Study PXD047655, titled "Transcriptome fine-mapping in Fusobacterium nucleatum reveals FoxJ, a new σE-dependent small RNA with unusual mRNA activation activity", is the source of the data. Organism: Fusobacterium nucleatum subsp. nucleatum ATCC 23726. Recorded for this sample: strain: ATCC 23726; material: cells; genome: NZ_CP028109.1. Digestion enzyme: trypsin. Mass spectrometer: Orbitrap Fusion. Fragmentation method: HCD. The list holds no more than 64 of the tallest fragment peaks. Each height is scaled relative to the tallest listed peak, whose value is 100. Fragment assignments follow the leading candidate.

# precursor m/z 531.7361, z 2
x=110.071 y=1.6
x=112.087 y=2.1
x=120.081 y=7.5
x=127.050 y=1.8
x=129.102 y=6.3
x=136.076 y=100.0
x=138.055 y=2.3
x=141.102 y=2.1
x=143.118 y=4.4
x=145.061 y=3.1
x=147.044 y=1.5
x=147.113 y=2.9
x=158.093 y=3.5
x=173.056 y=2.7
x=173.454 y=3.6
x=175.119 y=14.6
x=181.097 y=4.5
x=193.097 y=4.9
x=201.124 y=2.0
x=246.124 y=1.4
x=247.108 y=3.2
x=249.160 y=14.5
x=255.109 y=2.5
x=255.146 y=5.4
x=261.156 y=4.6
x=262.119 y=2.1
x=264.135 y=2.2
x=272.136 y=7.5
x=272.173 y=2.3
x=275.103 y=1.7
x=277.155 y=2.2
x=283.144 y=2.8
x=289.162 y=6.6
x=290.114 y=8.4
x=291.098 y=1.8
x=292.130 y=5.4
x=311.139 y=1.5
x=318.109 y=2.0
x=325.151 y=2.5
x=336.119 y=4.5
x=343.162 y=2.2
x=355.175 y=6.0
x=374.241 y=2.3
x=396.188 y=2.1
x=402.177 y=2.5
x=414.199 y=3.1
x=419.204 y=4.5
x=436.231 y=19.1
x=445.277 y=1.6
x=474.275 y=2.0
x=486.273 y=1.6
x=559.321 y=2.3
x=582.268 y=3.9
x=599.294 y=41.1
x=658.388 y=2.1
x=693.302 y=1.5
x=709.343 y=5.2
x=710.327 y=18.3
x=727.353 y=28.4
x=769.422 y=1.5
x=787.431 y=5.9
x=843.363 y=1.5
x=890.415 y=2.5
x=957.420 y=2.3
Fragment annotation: 175.119 [y1 +R]; 289.162 [y2 +N]; 436.231 [y3 +F]; 599.294 [y4 +Y]; 727.353 [y5 +Q]; 890.415 [y6 +Y]; 173.056 [b2 +DG]; 336.119 [b3 +Y]; 158.093 [y1-NH3]; 272.136 [y2-NH3]; 419.204 [y3-NH3]; 582.268 [y4-NH3]; 710.327 [y5-NH3]; 318.109 [b3-H2O]; 145.061 [a2]; 262.119 [int(FN)]; 264.135 [int(YQ-CO)]; 283.144 [int(YF-CO)]; 292.130 [int(YQ)]; 311.139 [int(YF)]; 112.087 [Imm-R-NH3]; 120.081 [Imm-F]; 136.076 [Imm-Y]
Proposed sequence: DGYQYFNR
Assignment confidence: 0.99
Mods: none | Theoretical neutral mass: 1061.4567 Da | Precursor error: +0.9 ppm | Share of listed intensity explained: 68% | Bonds covered: 6 of 7 | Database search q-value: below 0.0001 | Precursor neutral mass: 1061.458 Da | Order not shown by the fragments: D1-G2